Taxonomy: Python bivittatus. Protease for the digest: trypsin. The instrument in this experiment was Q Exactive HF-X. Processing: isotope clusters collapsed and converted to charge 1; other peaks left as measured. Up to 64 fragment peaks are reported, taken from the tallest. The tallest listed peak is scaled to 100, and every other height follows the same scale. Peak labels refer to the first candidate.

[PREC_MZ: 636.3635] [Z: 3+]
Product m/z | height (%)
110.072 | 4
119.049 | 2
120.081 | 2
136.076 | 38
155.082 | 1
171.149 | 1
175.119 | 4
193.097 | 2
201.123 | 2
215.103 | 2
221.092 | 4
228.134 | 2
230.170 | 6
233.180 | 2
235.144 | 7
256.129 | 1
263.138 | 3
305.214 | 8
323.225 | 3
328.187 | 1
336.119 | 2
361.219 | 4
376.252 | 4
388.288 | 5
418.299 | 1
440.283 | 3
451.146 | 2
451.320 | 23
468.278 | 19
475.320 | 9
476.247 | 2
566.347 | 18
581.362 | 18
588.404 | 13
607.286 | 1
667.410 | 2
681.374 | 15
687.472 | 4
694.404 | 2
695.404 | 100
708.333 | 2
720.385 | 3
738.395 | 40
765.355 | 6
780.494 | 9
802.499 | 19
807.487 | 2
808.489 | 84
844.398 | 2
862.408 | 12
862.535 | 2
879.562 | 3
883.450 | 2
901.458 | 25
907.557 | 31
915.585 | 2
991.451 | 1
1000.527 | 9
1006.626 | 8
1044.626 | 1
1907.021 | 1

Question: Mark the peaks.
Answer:
ion	m/z
b3+	695.404
b4+	808.489
y4+	738.395
immonium Y	136.076
b5+	907.557
y5+	901.458
y1+	451.320
b1+	468.278
y2+	566.347
b2+	581.362
y3+	681.374
y6+	1000.527
a4+	780.494
b6+	1006.626
cleaved tag	305.214
internal VY-CO	235.144
internal YG	221.092
a1+	440.283
y4-H2O+	720.385
internal VY	263.138
a5+	879.562
internal IN	228.134
internal YGD	336.119
internal YG-CO	193.097
a3+	667.410
y5-H2O+	883.450
internal YGDD	451.146

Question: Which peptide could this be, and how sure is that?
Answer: (+304.21)-YINLVVYGDDK(+304.21)
Match probability: 0.99

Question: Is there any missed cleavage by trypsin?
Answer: Zero missed sites.